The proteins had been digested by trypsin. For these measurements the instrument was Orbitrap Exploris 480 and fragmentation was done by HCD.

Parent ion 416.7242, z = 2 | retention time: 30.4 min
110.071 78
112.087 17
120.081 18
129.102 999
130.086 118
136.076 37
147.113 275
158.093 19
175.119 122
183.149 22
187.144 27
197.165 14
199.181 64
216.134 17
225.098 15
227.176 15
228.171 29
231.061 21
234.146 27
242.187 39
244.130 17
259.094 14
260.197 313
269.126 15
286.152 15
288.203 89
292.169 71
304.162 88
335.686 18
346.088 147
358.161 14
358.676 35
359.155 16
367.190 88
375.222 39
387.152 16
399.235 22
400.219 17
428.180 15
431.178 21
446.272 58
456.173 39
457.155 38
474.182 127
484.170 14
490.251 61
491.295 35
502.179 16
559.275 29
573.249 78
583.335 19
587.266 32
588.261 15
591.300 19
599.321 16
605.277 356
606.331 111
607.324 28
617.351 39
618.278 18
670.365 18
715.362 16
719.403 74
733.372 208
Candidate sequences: {"VKDDDIK": "99%"}
Modifications: none | Chemical formula: C35H61N9O14 | Theoretical neutral mass: 831.4338 Da | Share of listed intensity explained: 66% | Backbone bonds with an ion: 6 of 6 | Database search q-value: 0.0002
Ion assignments: [(129.10, "y1-H2O"), (130.09, "y1-NH3"), (147.11, "y1"), (228.17, "b2"), (242.19, "y2-H2O"), (260.20, "y2"), (346.09, "int(DDD)"), (358.68, "y6-NH3^2"), (359.16, "int(KDD)"), (367.19, "y6^2"), (375.22, "y3"), (474.18, "int(KDDD)"), (490.25, "y4"), (573.25, "b5"), (587.27, "y5-H2O"), (605.28, "y5"), (715.36, "y6-H2O"), (733.37, "y6")]